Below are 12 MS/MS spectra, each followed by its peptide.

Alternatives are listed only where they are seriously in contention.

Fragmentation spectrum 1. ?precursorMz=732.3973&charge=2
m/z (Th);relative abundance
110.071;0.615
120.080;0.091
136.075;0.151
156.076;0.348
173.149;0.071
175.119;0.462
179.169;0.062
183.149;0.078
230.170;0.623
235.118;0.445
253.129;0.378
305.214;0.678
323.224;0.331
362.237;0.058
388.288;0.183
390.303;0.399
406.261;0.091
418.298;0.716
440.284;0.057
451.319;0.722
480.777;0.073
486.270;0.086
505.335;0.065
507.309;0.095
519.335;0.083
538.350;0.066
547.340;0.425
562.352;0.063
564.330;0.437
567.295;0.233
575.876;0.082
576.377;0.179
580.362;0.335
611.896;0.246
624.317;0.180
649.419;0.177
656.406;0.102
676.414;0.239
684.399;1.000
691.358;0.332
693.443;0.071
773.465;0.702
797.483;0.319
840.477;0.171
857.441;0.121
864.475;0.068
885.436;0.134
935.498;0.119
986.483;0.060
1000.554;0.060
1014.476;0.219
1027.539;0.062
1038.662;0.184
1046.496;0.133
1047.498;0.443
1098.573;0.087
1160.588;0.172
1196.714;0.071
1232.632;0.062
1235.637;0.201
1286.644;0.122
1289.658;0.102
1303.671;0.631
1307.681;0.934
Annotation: y1 +K[+304.2071] 451.319, y2 +E 580.362, y4 +PY 840.477, y6 +C[+45.9877]G 1046.496, b1 +[+304.2071]-L 418.298, b2 +C[+45.9877] 567.295, b3 +G 624.317, y2-H2O 562.352, a1 390.303, imm. Y 136.075, tag ion 305.214
Possible identities: {"[+304.2071]-LC[+45.9877]GPYEK[+304.2071]": 0.90}

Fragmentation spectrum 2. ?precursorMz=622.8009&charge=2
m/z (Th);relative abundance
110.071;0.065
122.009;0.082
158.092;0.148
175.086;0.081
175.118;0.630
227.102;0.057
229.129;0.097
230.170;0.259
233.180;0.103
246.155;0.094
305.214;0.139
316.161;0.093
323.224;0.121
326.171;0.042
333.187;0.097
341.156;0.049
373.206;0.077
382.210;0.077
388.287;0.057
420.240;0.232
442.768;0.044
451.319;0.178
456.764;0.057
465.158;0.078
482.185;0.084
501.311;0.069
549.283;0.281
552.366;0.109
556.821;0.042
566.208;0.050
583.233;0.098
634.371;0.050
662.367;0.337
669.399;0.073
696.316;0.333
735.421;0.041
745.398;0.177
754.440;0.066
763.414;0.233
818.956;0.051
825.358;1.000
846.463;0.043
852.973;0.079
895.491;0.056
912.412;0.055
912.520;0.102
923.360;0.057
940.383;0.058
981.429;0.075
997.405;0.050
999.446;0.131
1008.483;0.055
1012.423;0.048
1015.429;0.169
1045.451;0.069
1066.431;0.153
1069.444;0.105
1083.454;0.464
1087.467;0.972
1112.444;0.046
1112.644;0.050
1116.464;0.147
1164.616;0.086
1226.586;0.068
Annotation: y1 +R 175.118, y2 +A 246.155, y3 +S 333.187, y4 +C[+45.9877] 482.185, y5 +T 583.233, y6 +L 696.316, y7 +E 825.358, b1 +[+304.2071]-D 420.240, b2 +E 549.283, b3 +L 662.367, b4 +T 763.414, b5 +C[+45.9877] 912.412, b6 +S 999.446, y1-NH3 158.092, y2-NH3 229.129, y3-NH3 316.161, y4-NH3 465.158, y5-NH3 566.208, b4-H2O 745.398, b6-H2O 981.429, a3 634.371, a4 735.421, tag ion 305.214
Possible identities: {"[+304.2071]-DELTC[+45.9877]SAR": 0.90}

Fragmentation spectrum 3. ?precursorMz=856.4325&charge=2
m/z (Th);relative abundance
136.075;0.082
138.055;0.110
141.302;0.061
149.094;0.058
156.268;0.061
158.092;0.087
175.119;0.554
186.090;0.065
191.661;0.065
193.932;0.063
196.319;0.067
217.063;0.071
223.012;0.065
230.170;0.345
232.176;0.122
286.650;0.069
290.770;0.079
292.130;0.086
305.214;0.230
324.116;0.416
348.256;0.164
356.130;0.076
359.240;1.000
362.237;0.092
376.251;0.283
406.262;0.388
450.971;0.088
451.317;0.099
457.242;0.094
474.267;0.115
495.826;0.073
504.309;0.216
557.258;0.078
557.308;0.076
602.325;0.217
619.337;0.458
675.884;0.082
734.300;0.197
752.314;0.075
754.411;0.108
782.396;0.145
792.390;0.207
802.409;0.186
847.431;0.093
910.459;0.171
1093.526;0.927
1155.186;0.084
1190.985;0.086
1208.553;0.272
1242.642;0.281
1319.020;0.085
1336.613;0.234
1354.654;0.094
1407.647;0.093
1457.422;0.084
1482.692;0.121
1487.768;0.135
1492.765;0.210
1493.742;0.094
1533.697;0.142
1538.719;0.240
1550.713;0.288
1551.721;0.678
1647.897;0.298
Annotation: y1 +R 175.119, y3 +AL 359.240, y4 +D 474.267, y5 +Q 602.325, y7 +AE 802.409, y9 +YQ 1093.526, y10 +D 1208.553, y11 +Q 1336.613, b1 +(+304.21)-A 376.251, b2 +Q 504.309, b3 +D 619.337, b4 +Y 782.396, b5 +Q 910.459, y1-NH3 158.092, y4-NH3 457.242, a1 348.256, prec-H2O++ 847.431, internal-YQ 292.130, imm. Y 136.075, tag ion 305.214
Possible identities: {"(+304.21)-AQDYQAEQDALR": 0.99}

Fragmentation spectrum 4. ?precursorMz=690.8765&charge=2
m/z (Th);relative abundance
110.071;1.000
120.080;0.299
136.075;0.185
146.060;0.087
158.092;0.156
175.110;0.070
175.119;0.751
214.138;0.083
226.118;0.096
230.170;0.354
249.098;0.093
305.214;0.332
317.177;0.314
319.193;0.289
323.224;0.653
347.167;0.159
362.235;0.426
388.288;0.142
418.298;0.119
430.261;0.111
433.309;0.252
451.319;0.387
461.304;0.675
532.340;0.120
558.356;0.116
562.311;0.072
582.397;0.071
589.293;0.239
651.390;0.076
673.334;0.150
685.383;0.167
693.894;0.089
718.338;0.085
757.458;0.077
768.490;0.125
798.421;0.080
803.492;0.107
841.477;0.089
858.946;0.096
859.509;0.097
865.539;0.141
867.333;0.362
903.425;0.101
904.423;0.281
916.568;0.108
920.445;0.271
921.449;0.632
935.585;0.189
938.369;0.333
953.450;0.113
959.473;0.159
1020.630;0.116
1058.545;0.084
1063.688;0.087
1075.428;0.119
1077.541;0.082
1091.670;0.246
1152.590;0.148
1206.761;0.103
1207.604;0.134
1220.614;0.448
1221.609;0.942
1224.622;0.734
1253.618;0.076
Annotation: y1 +R 175.119, y8 920.445, b1 +[+304.2071]-G 362.235, b2 +V 461.304, b3 +P 558.356, b5 +PL 768.490, y1-NH3 158.092, y8-NH3 903.425, a2 433.309, imm. F 120.080, tag ion 305.214
Possible identities: {"[+304.2071]-GVPPLFC[+45.9877]AAR": 0.90}

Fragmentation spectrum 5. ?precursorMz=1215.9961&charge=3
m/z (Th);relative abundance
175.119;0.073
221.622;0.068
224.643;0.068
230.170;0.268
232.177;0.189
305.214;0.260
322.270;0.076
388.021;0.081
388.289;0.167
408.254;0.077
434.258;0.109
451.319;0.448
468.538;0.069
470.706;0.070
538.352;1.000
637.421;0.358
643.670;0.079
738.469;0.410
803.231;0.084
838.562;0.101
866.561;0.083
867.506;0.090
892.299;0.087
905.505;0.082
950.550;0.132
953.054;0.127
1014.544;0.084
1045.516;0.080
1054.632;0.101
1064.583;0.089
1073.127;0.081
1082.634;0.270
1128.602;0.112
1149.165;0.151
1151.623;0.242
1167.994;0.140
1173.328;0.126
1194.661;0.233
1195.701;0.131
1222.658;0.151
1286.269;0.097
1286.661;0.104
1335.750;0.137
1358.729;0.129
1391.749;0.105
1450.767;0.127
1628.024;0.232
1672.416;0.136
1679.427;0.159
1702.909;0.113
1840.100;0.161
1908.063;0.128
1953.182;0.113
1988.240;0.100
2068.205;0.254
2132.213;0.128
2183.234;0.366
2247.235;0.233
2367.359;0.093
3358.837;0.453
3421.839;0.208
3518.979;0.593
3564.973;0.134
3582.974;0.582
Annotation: y1 +K(+304.21) 451.319, y2 +S 538.352, y3 +V 637.421, y4 +T 738.469, y5 +E 867.506, y6 +M(+15.99) 1014.544, y9 +ASN 1286.661, b1 +(+304.21)-E 434.258, b2 +K(+304.21) 866.561, b4 +SE 1082.634, b6 +LK(+304.21) 1628.024, b10 2132.213, b11 +D 2247.235, y6-CH4SO 950.550, y8-CH4SO 1151.623, y9-CH4SO 1222.658, y10-CH4SO 1335.750, y11-CH4SO 1450.767, b8-CH4SO 1840.100, b9-CH4SO 1953.182, b10-CH4SO 2068.205, b11-CH4SO 2183.234, b13-CH4SO 2367.359, a2 838.562, prec-CH4SO+++ 1194.661, tag ion 305.214
Possible identities: {"(+304.21)-EK(+304.21)SELK(+304.21)M(+15.99)EIDDLASNM(+15.99)ETVSK(+304.21)": 0.99}

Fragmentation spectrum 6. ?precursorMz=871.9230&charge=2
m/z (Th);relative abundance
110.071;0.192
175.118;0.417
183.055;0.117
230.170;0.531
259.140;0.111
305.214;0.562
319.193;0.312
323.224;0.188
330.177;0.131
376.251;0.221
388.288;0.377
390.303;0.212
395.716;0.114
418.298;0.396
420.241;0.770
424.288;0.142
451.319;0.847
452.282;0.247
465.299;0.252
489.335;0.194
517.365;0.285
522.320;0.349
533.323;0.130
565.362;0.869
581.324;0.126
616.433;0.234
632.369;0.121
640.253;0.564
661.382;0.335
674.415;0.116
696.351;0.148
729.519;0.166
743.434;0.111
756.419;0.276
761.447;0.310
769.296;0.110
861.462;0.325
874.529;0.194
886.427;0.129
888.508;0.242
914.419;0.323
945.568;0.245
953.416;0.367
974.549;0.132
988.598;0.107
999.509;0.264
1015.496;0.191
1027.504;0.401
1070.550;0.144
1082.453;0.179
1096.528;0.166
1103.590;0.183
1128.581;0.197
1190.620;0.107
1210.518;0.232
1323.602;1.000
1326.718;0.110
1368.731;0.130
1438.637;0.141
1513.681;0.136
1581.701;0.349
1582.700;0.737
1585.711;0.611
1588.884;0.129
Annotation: y1 +R 175.118, y5 640.253, y6 +E 769.296, y8 +AL 953.416, y9 +E 1082.453, y10 +Q 1210.518, y11 +I 1323.602, b1 +[+304.2071]-D 420.241, b2 +I 533.323, b3 +Q 661.382, b5 +EA 861.462, b6 +L 974.549, b7 +E 1103.590, b8 +S 1190.620, y2-NH3 259.140, tag ion 305.214
Possible identities: {"[+304.2071]-DIQEALESC[+45.9877]QTR": 0.90}

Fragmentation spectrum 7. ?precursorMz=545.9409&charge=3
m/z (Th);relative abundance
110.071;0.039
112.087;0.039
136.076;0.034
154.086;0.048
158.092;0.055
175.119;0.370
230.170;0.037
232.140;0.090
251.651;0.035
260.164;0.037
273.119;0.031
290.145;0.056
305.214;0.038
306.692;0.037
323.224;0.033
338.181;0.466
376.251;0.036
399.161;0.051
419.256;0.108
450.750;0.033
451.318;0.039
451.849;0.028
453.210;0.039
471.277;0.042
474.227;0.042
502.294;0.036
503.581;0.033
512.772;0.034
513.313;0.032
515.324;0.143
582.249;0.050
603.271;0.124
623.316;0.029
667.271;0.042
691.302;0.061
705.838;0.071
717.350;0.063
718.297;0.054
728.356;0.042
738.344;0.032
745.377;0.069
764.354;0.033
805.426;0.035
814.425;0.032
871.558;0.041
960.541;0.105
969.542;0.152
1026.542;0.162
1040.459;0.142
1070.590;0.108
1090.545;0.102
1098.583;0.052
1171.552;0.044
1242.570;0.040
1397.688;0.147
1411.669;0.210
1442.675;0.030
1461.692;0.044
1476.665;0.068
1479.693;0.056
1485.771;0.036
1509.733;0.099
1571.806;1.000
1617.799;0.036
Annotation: y1 +R 175.119, y2 +D 290.145, y5 +EM(+15.99)T 667.271, b1 +(+304.21)-A 376.251, b6 969.542, b7 +E 1098.583, b8++ +M(+15.99) 623.316, b10 +TD 1461.692, y1-NH3 158.092, y2-NH3 273.119, y4-CH4SO 474.227, y5-CH4SO 603.271, y6-CH4SO 718.297, y9-CH4SO 1040.459, b2-NH3 515.324, b3-NH3++ 306.692, b10-CH4SO 1397.688, a7 1070.590, imm. R-NH3 112.087, tag ion 305.214
Possible identities: {"(+304.21)-ARPPQDEM(+15.99)TDR": 0.99}

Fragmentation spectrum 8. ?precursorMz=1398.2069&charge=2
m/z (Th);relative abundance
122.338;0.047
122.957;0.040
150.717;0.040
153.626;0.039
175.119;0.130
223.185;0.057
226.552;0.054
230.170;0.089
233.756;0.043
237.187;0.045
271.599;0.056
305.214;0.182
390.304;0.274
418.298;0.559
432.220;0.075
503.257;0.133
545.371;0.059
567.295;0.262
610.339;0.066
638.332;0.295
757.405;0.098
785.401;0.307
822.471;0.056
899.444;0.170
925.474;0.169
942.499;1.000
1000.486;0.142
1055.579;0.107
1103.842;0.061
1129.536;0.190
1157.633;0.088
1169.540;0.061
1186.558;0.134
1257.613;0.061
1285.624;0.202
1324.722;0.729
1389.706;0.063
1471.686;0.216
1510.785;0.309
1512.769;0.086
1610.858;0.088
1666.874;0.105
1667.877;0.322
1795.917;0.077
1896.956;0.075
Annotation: y1 +R 175.119, y3 +QE 432.220, y4 +A 503.257, y9 942.499, y10 +I 1055.579, y13 +PAT 1324.722, y15 +GE 1510.785, y17 +GV 1666.874, y18 +E 1795.917, y19 +T 1896.956, b1 +[+304.2071]-I 418.298, b2 +C[+45.9877] 567.295, b3 +A 638.332, b4 +F 785.401, b5 +N 899.444, b6 +T 1000.486, b7 +E 1129.536, b8 +G 1186.558, b9 +V 1285.624, b11 +GE 1471.686, y9-NH3 925.474, a1 390.304, a3 610.339, a4 757.405, tag ion 305.214
Possible identities: {"[+304.2071]-IC[+45.9877]AFNTEGVGEPATIPGSVVAQER": 0.90}

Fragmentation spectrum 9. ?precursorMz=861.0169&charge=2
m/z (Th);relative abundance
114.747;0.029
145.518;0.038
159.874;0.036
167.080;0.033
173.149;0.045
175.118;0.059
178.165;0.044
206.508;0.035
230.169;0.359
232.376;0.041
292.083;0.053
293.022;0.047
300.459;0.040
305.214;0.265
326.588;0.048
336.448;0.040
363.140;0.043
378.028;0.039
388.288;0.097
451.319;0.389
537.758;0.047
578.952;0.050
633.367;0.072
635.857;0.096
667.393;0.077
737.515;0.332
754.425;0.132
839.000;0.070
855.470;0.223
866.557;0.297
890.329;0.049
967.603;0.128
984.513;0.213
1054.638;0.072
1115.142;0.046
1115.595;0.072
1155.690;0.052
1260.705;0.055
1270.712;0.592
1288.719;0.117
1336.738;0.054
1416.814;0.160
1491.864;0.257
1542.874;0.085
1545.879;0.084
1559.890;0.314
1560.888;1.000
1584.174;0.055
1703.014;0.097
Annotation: y1 +K(+304.21) 451.319, y3 +TD 667.393, y4 +S 754.425, y5 +T 855.470, y6 +E 984.513, b1 +(+304.21)-K(+304.21) 737.515, b2 +E 866.557, b3 +T 967.603, b4 +S 1054.638, b5 +T 1155.690, b6 +D 1270.712, b6++ 635.857, tag ion 305.214
Possible identities: {"(+304.21)-K(+304.21)ETSTDK(+304.21)": 0.99}

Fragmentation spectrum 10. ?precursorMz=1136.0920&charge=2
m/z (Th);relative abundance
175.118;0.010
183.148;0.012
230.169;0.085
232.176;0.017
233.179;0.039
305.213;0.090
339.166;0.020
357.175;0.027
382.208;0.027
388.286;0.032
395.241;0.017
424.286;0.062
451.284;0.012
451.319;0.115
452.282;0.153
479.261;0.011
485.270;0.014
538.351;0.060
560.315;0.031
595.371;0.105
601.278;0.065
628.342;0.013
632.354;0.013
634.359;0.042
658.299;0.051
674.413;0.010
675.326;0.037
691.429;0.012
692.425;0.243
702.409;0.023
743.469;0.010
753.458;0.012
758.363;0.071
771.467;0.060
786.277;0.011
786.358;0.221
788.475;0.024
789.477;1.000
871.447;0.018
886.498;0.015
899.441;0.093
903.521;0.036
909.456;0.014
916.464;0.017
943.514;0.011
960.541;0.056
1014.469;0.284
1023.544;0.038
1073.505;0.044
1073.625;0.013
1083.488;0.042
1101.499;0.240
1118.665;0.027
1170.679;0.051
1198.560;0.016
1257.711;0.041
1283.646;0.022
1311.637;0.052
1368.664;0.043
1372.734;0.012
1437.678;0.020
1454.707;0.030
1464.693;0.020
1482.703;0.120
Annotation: y1 +K[+304.2071] 451.319, y2 +S 538.351, y3 +G 595.371, y4 +P 692.425, y5 +P 789.477, y6 +N 903.521, y7 +G 960.541, y8 +L 1073.625, y9 +P 1170.679, y10 +S 1257.711, y11 +D 1372.734, b1 +[+304.2071]-F 452.282, b2 +C[+45.9877] 601.278, b3 +G 658.299, b4 +Q 786.358, b5 +L 899.441, b6 +D 1014.469, b7 +S 1101.499, b8 +P 1198.560, b9 +L 1311.637, b10 +G 1368.664, b11 +N 1482.703, y4-H2O 674.413, y5-H2O 771.467, y6-NH3 886.498, y7-NH3 943.514, b7-H2O 1083.488, b11-H2O 1464.693, a1 424.286, a4 758.363, a5 871.447, a7 1073.505, a9 1283.646, a11 1454.707, internal-PPGS 339.166, internal-QLD 357.175, internal-PLGN 382.208, internal-PLGNP 479.261, tag ion 305.213
Possible identities: {"[+304.2071]-FC[+45.9877]GQLDSPLGNPPGSK[+304.2071]": 0.90}

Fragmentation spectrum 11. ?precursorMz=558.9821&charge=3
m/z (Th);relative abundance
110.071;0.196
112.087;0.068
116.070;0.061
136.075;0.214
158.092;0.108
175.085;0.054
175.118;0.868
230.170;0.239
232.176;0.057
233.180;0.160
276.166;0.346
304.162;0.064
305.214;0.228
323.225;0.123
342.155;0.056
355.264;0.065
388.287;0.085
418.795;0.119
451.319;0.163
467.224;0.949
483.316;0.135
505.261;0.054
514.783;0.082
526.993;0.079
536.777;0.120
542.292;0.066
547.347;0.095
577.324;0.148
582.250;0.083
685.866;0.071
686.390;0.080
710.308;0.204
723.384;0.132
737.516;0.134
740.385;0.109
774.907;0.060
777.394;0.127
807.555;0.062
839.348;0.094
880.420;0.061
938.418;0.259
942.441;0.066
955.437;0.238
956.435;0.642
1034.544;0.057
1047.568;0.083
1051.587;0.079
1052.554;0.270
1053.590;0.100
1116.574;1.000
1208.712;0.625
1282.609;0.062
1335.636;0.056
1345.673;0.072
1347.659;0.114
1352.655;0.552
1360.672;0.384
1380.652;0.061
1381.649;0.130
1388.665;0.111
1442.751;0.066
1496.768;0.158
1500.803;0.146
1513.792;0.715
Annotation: y1 +R 175.118, y2 +E 304.162, y3 +Y 467.224, y4 +D 582.250, y5 +Q 710.308, y6 +E 839.348, y7 +V 938.418, b1 +(+304.21)-K(+304.21) 737.516, b2++ +V 418.795, b3++ +E 483.316, b4++ +Q 547.347, b5 +D 1208.712, b6++ +Y 686.390, b7 +E 1500.803, y1-NH3 158.092, imm. R-NH3 112.087, imm. Y 136.075, tag ion 305.214
Possible identities: {"(+304.21)-K(+304.21)VEQDYER": 0.99}

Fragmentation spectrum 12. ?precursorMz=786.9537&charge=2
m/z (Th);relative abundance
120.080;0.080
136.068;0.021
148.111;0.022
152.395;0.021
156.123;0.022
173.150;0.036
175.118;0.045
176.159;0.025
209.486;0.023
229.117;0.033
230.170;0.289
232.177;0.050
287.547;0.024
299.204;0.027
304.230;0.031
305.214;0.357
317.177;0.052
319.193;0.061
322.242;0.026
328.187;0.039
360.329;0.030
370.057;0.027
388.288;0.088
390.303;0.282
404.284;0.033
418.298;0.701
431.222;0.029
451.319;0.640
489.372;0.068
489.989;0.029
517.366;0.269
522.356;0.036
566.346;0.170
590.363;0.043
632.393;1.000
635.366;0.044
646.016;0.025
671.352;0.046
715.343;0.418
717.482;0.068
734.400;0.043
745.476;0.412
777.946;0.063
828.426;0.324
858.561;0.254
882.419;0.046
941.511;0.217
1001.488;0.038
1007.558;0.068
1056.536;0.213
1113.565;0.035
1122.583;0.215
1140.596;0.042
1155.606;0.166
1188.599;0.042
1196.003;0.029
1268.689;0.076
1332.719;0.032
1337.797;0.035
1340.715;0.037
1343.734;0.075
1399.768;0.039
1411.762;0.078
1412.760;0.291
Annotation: y1 +K[+304.2071] 451.319, y2 +D 566.346, y3 +C[+45.9877] 715.343, y4 +I 828.426, y5 +I 941.511, y6 +D 1056.536, y7 +V 1155.606, b1 +[+304.2071]-L 418.298, b2 +V 517.366, b3 +D 632.393, b4 +I 745.476, b5 +I 858.561, b6 +C[+45.9877] 1007.558, b7 +D 1122.583, a1 390.303, a2 489.372, a4 717.482, prec-H2O++ 777.946, internal-DI 229.117, internal-VDI 328.187, tag ion 305.214
Possible identities: {"[+304.2071]-LVDIIC[+45.9877]DK[+304.2071]": 0.90}

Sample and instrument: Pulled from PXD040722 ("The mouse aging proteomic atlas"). The origin of the sample is Mus musculus. Proteolytic enzyme: trypsin. The instrument was Orbitrap Fusion Lumos.